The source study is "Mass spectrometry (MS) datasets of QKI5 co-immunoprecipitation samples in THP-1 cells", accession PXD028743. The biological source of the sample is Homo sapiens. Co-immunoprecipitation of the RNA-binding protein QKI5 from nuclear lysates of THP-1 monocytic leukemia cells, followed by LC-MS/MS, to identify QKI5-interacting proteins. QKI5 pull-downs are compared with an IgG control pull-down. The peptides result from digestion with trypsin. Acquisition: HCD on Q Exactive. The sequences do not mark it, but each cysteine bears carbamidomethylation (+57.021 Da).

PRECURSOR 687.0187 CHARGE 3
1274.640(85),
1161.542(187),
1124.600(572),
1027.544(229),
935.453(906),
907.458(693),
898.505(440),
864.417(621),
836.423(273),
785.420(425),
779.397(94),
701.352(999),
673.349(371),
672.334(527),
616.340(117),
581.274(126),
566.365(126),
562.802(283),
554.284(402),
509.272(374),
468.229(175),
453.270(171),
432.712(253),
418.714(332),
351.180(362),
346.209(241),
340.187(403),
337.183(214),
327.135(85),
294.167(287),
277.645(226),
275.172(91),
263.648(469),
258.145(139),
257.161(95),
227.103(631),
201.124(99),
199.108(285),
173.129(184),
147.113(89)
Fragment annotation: no assignments
Ranked matches: unassigned